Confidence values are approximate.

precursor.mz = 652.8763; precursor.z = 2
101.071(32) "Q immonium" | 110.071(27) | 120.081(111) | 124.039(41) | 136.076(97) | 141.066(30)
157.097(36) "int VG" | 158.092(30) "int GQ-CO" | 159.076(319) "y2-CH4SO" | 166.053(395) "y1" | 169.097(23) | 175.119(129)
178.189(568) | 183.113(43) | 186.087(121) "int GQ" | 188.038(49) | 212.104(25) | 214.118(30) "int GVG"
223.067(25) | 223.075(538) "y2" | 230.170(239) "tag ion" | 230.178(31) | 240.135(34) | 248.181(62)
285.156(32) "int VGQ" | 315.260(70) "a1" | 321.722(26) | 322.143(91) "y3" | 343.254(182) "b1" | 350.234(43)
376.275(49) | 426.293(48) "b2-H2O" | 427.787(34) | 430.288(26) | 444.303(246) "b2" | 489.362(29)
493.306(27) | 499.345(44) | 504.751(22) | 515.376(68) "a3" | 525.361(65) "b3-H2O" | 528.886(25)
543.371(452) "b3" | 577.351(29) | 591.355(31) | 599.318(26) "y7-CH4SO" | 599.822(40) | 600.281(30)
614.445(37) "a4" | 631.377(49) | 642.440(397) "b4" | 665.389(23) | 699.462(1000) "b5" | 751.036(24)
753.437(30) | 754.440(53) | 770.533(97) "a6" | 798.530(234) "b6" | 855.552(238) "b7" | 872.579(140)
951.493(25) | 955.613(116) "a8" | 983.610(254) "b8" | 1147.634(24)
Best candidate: [+229.1629]-ITVVGVGQVGM[+15.9949]
Match confidence: almost certain
Modified residues: a TMT 6/10/11-plex tag on the N-terminus and oxidation on M11; Molecular formula: C54[13C]4H102N13[15N]O17S; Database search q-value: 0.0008; Taxon: Homo sapiens; Specificity: one end was not made by the enzyme; Stretches of unproven order: none

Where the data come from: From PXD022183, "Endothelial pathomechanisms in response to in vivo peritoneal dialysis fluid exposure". The sample derives from Homo sapiens. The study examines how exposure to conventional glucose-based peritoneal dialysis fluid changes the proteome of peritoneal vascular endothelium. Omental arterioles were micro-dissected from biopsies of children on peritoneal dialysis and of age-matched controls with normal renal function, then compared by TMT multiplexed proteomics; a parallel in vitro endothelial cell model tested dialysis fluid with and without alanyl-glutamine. Digest: trypsin. Spectra from Q Exactive, fragmentation method HCD.